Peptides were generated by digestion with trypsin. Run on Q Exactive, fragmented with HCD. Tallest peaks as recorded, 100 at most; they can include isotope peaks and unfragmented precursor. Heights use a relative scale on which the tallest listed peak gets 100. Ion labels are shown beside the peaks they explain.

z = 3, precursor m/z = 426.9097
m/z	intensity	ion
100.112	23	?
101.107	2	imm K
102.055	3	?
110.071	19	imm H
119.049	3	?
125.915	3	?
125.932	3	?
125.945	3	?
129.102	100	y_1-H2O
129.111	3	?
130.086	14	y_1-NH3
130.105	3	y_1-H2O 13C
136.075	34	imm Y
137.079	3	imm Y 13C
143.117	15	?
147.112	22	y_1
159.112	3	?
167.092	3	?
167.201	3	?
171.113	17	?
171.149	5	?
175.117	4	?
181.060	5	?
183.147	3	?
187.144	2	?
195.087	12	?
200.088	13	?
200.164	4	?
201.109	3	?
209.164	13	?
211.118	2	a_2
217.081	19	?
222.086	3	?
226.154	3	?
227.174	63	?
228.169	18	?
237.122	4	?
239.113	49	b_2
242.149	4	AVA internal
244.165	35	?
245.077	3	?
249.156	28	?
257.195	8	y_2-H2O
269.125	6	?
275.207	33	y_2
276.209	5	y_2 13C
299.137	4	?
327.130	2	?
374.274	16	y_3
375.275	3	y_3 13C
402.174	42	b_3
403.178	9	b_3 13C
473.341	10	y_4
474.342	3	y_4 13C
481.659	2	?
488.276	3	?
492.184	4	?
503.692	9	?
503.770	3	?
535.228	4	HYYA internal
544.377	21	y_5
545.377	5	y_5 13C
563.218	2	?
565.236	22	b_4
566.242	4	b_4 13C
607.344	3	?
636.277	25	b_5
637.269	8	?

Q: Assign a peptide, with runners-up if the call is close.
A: THYYAVAVVKK (confident)

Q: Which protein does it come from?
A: Lactotransferrin (LTF, P02788, Homo sapiens), residues 109 to 119 (other genes whose proteins hold it: 1).